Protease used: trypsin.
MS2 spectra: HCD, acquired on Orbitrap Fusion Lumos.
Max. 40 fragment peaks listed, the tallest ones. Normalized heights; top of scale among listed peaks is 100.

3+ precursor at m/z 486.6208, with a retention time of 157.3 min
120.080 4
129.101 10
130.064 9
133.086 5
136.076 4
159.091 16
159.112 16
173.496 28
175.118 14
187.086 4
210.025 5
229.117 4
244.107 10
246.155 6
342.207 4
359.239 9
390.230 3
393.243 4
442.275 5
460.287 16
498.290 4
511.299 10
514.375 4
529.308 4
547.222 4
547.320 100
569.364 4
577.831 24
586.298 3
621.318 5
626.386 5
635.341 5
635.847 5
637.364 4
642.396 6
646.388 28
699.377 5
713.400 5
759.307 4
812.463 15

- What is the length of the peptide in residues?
  It contains 13 residues.

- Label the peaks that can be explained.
  immonium W at 159.091 | y1+ at 175.118 | internal DL at 229.117 | internal GW at 244.107 | y2+ at 246.155 | y3+ at 359.239 | y4-H2O+ at 442.275 | y4+ at 460.287 | y5-H2O+ at 529.308 | y5+ at 547.320 | b5+ at 569.364 | b6+ at 626.386 | y6+ at 646.388 | b7+ at 812.463

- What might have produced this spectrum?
  VKDLLGWVSTLAR
Confidence in the match: near certain
Also possible: none in contention

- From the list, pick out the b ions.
  b5, b6 and b7.

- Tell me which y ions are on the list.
  y1, y2, y3, y4, y5 and y6.